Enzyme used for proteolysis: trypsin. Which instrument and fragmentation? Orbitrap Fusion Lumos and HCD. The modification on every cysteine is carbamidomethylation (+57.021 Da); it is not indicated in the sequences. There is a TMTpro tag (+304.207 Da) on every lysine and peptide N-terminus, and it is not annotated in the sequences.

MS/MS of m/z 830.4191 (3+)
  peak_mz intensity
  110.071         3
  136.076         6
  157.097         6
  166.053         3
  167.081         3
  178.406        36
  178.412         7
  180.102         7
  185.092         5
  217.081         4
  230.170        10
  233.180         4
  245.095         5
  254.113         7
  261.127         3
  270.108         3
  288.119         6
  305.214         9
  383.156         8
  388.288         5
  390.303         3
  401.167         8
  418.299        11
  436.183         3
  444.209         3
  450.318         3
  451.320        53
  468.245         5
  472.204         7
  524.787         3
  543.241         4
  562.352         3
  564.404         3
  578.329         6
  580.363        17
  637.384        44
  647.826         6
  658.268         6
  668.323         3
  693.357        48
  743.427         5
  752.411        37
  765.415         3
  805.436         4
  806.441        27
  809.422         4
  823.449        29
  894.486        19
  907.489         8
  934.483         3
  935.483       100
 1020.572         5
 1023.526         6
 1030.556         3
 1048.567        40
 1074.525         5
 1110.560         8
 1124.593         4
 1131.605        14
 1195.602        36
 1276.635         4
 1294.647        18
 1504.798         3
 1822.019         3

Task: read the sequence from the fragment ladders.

In neutral form, the 3+ precursor at m/z 830.4191 has a mass of 2488.235 Da.

y-ion series, C-terminus onward, starting at 19.018 (water plus a proton):
y1 451.320: +432.302 = K(+304.21)
y2 580.363: +129.043 = E
y3 637.384: +57.021 = G
y4 752.411: +115.027 = D
y5 823.449: +71.038 = A
y6 894.486: +71.037 = A
y7 1023.526: +129.040 = E
y8 1110.560: +87.034 = S
y10 1294.647: +184.087 = tentatively P + S, order unknown
Last y -> MH+ (whole peptide): 1194.60 = residues not identified by this step

Stepping through the b ions from the N-terminus, beginning from a proton (1.007):
b1 418.299: +417.292 = L/I with the terminal +304.21
b2 578.329: +160.030 = C(+57.02)
b3 693.357: +115.028 = D
b4 806.441: +113.084 = L/I
b5 935.483: +129.042 = E
b6 1048.567: +113.084 = L/I
b7 1195.602: +147.035 = M(+15.99)

Together the steps give LCDLELM[Oxidation][184.087 Da]SEAADGEK, with each open stretch written as its mass. Any L could be I.

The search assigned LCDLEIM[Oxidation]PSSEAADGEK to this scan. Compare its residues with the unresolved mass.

184.087: PS, 184.085 by calculation
Calculated mass 2488.232 Da; observed 2488.235 Da.

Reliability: 0.99
Ions assigned: 157.097 PS-CO internal | 167.081 PS-H2O internal | 185.092 PS internal | 217.081 SE internal | 245.095 M[Oxidation]P internal | 261.127 IM[Oxidation] internal | 270.108 SEA-H2O internal | 288.119 SEA internal | 305.214 tag ion | 390.303 a(1) | 401.167 PSSE internal | 418.299 b(1) | 451.320 y(1) | 472.204 PSSEA internal | 543.241 PSSEAA internal | 562.352 y(2)-H2O | 578.329 b(2) | 580.363 y(2) | 637.384 y(3) | 647.826 y(10) 2+ | 693.357 b(3) | 752.411 y(4) | 805.436 y(5)-H2O | 806.441 b(4) | 823.449 y(5) | 894.486 y(6) | 907.489 a(5) | 935.483 b(5) | 1020.572 a(6) | 1023.526 y(7) | 1030.556 b(6)-H2O | 1048.567 b(6) | 1110.560 y(8) | 1131.605 b(7)-CH4SO | 1195.602 b(7) | 1276.635 y(10)-H2O | 1294.647 y(10)